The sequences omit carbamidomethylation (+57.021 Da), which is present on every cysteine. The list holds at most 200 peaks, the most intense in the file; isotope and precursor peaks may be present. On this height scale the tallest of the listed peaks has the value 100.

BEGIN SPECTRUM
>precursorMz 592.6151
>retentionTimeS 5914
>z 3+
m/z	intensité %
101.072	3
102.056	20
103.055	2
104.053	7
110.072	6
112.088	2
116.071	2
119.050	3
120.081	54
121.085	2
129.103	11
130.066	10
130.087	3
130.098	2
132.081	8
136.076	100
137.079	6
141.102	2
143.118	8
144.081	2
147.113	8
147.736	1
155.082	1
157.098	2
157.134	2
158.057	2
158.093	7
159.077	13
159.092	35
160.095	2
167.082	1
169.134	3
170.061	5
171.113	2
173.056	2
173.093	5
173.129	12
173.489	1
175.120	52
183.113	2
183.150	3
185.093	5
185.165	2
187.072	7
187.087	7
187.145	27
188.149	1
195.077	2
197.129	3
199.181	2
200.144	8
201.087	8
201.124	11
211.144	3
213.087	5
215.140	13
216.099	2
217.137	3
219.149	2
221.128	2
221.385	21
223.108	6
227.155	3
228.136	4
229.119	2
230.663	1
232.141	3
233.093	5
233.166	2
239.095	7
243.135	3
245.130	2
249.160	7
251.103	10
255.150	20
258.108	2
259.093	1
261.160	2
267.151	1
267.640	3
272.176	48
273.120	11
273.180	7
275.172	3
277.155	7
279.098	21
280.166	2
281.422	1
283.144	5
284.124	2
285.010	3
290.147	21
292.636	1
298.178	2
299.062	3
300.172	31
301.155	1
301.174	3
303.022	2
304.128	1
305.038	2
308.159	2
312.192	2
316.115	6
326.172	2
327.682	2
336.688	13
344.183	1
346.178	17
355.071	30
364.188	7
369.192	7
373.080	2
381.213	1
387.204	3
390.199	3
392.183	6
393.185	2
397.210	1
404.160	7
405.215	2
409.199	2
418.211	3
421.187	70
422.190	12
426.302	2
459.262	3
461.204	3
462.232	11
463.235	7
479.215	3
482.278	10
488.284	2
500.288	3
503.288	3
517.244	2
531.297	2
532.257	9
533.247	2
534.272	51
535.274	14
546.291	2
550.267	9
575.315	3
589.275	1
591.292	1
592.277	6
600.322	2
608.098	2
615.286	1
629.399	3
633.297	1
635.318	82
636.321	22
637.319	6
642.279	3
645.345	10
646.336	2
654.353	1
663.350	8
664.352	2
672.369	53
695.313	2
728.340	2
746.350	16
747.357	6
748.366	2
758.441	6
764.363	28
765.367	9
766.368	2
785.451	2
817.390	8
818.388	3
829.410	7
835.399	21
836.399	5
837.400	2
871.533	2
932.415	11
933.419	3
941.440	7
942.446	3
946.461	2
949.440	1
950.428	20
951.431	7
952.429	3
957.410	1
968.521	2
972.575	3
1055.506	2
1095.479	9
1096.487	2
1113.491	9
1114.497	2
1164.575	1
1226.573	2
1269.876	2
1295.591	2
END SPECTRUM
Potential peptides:
1. WLYSLYDAETLMDR: very strong
Formula: C81H118N18O25S | Explained intensity: 66% | Residues whose order the peaks leave open: W1-L2, Y3-S4
Assigned peaks:
* 102.06 = imm E
* 104.05 = imm M
* 112.09 = imm R-NH3
* 136.08 = imm Y
* 137.08 = imm Y 13C
* 158.09 = y1-NH3
* 159.08 = internal-DA-CO
* 159.09 = imm W
* 160.10 = imm W 13C
* 173.09 = internal-AE-CO
* 173.13 = internal-SL-CO
* 175.12 = y1
* 183.11 = internal-SL-H2O
* 187.07 = internal-DA
* 187.15 = internal-TL-CO
* 188.15 = internal-TL-CO 13C
* 197.13 = internal-TL-H2O
* 201.09 = internal-AE
* 201.12 = internal-SL
* 215.14 = internal-TL
* 223.11 = internal-YS-CO
* 233.09 = internal-YS-H2O
* 249.16 = internal-LY-CO
* 251.10 = internal-YS
* 267.64 = y4^2
* 272.18 = a2
* 273.12 = y2-NH3
* 273.18 = a2 13C
* 277.16 = internal-LY
* 279.10 = internal-YD
* 290.15 = y2
* 300.17 = b2
* 301.17 = b2 13C
* 316.12 = internal-DAE
* 326.17 = internal-ETL-H2O
* 344.18 = internal-ETL
* 346.18 = internal-TLM
* 364.19 = internal-LYS
* 392.18 = internal-LYD
* 393.19 = internal-LYD 13C
* 404.16 = y3-NH3
* 409.20 = y7-H2O^2
* 421.19 = y3
* 422.19 = y3 13C
* 461.20 = internal-TLMD
* 479.22 = internal-SLYD
* 517.24 = y4-NH3
* 532.26 = b4-H2O
* 534.27 = y4
* 535.27 = y4 13C
* 550.27 = b4
* 635.32 = y5
* 636.32 = y5 13C
* 637.32 = y5 13C2
* 645.35 = b5-H2O
* 663.35 = b5
* 664.35 = b5 13C
* 746.35 = y6-H2O
* 747.36 = y6-H2O 13C
* 748.37 = y6-H2O 13C2
* 764.36 = y6
* 765.37 = y6 13C
* 766.37 = y6 13C2
* 817.39 = y7-H2O
* 818.39 = y7-H2O 13C
* 835.40 = y7
* 836.40 = y7 13C
* 837.40 = y7 13C2
* 932.42 = y8-H2O
* 933.42 = y8-H2O 13C
* 941.44 = b7
* 942.45 = b7 13C
* 950.43 = y8
* 951.43 = y8 13C
* 952.43 = y8 13C2
* 1095.48 = y9-H2O
* 1096.49 = y9-H2O 13C
* 1113.49 = y9
* 1114.50 = y9 13C
* 1226.57 = y10
* 1295.59 = y11-H2O

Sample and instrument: The sample derives from Homo sapiens. Sample conditions: material: kidney tissue; method: LC-MS/MS, Q Exactive HF. Protease for the digest: trypsin. The fragments were produced by HCD.